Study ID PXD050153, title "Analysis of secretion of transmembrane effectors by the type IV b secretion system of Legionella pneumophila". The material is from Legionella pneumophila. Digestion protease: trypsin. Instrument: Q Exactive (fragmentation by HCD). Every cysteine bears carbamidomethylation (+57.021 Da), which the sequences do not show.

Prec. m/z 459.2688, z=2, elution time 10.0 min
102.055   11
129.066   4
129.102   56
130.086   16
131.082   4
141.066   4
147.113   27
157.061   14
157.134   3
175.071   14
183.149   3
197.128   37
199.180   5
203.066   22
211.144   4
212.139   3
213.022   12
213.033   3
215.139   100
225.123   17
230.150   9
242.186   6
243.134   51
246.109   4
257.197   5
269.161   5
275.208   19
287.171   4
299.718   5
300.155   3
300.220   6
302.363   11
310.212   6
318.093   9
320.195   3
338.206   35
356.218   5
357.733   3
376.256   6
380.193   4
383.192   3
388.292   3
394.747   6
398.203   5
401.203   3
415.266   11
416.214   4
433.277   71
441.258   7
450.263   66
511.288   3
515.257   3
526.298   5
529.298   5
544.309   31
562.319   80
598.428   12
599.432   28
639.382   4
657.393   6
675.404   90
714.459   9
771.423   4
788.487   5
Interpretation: ELLEGTKK
How sure: firm
Modifications: none
Chemical formula: C40H72N10O14
Calculated mass: 916.5229 Da
Explained intensity: 73%
Bonds covered: 7 of 7
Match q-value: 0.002
Ions assigned:
- 215.139: a2
- 675.404: y6
- 562.319: y5
- 433.277: y4
- 450.263: parent-H2O++
- 129.102: y1-H2O
- 243.134: b2
- 338.206: y6++
- 544.309: y5-H2O
- 147.113: y1
- 275.208: y2
- 225.123: b2-H2O
- 130.086: y1-NH3
- 415.266: y4-H2O
- 102.055: a1
- 230.150: int. TK
- 657.393: y6-H2O
- 394.747: y7++
- 376.256: y3
- 788.487: y7
- 257.197: y2-H2O
- 269.161: int. GTK-H2O
- 356.218: b3
- 287.171: int. GTK
- 416.214: int. EGTK
- 771.423: b7
- 401.203: int. LEGT
- 300.155: int. LEG
- 212.139: int. TK-H2O